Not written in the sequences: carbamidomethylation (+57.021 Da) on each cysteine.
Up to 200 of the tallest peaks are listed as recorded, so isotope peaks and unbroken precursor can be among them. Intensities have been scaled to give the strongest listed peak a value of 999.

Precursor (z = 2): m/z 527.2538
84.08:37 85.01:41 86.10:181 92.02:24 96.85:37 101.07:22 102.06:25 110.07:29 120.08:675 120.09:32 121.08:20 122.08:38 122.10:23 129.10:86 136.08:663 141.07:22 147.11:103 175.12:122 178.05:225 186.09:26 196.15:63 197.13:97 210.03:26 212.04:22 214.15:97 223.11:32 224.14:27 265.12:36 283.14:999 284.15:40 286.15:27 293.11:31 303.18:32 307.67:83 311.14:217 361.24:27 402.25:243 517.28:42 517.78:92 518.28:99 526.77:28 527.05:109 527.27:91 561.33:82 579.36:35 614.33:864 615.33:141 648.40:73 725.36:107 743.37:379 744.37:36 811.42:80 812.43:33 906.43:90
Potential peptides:
  FYEPDVQR (99%)
PTMs: none | Formula: C48H68N12O15 | Precursor mass error: +0.3 ppm | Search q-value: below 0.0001 | Protein match: FAD/NAD(P)-binding domain-containing protein (PA2691, Q9I0F1) | Position in protein: 50-57 | Protein's organism: Pseudomonas aeruginosa | Measured neutral mass: 1052.493 Da
Annotated peaks:
283.14 → a(2)
614.33 → y(5)
120.08 → imm. F
136.08 → imm. Y
743.37 → y(6)
402.25 → y(3)
311.14 → b(2)
615.33 → y(5) 13C
175.12 → y(1)
725.36 → y(6)-H2O
906.43 → y(7)
307.67 → y(5) 2+
517.28 → y(4)
284.15 → a(2) 13C
265.12 → internal YE-CO
744.37 → y(6) 13C
303.18 → y(2)
293.11 → internal YE
286.15 → y(2)-NH3
102.06 → imm. E
101.07 → imm. Q
121.08 → imm. F 13C

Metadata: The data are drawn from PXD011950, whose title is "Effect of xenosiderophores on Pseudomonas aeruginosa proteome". Biological source: Pseudomonas aeruginosa PAO1. Sample conditions: strain: PAO1; material: cell lysate; medium: iron-starvation medium. Proteins were digested with trypsin. Run on Q Exactive.